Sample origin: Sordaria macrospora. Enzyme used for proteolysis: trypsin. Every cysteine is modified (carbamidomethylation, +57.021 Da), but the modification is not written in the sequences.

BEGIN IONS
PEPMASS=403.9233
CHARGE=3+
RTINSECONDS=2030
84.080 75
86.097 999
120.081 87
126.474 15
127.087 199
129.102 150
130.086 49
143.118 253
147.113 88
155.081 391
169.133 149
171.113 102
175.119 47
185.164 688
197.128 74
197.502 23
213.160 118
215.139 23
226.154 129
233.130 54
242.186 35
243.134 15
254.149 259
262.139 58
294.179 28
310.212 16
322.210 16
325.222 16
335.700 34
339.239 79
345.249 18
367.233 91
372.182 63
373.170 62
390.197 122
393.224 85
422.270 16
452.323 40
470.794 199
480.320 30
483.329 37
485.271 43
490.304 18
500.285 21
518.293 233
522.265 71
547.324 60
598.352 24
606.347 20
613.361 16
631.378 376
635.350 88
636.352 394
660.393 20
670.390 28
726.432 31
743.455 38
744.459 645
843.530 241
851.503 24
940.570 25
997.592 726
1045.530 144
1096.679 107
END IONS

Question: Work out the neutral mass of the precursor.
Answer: The neutral mass is 1208.748 Da, from (m/z − 1.00728) × 3.

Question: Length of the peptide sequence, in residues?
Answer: It contains 11 residues.

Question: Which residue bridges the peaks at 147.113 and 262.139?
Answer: Gap: 115.026 | Match: aspartate (D) | Residue mass: 115.027

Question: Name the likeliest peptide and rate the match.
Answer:
* LVGPVLLKQDK, confident

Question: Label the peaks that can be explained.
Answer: K-NH3 immonium (84.080); L/I immonium (86.097); GP-CO internal (127.087); y1-H2O (129.102); y1-NH3 (130.086); y1 (147.113); GP internal (155.081); PV-CO internal (169.133); a2 (185.164); PV internal (197.128); b2 (213.160); a3 (242.186); VGP internal (254.149); y2 (262.139); PVL internal (310.212); a4 (339.239); b4 (367.233); y3-NH3 (373.170); y3 (390.197); y7++ (422.270); y8++ (470.794); LLKQ internal (483.329); LKQD internal (485.271); y9-H2O++ (490.304); y4-H2O (500.285); y4 (518.293); y5-H2O (613.361); y5 (631.378); y6 (744.459); y7 (843.530); y8 (940.570); y9 (997.592); y10 (1096.679)

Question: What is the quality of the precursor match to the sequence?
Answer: Taking 403.9237 as the calculated m/z, the error equals -1.0 ppm.

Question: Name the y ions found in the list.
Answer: y1, y2, y3, y4, y5, y6, y7, y8, y9 and y10.

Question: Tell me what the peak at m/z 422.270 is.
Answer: The identity of the m/z 422.270 peak is y7++: the last 7 residues (VLLKQDK), charge 2+.

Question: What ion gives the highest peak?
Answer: At m/z 86.097: L/I immonium, corresponding to the immonium ion of leucine or isoleucine.